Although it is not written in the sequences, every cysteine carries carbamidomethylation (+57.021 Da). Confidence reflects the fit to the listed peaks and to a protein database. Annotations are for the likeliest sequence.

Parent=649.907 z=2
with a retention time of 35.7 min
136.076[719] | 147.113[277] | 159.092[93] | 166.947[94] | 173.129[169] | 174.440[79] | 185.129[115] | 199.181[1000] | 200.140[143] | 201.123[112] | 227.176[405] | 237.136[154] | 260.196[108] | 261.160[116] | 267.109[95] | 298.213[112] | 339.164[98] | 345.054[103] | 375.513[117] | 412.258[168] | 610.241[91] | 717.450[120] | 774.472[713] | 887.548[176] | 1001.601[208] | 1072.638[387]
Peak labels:
147.113,y1
260.196,y2
717.450,y7
774.472,y8
1001.601,y10
1072.638,y11
227.176,b2
298.213,b3
412.258,b4
199.181,a2
173.129,int(IS-CO)
185.129,int(IA)
201.123,int(IS)
Best match: IIANIGSGISILK (prob. 0.99)
PTMs: none | Molecular formula: C59H107N15O17 | Intensity explained: 65% | Bonds covered: 7 of 12 | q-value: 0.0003 | Cleavage: one end was not made by the enzyme

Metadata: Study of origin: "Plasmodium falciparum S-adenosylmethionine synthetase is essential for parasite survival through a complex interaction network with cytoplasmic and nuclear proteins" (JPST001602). Recorded for this sample: organism: Plasmodium falciparum; strain: NF54; extract: streptavidin pull-down of biotinylated proteins; method: nanoLC-MS/MS Orbitrap Exploris 480 DDA positive mode. Proteolysis was carried out with trypsin. Fragmentation was carried out by HCD.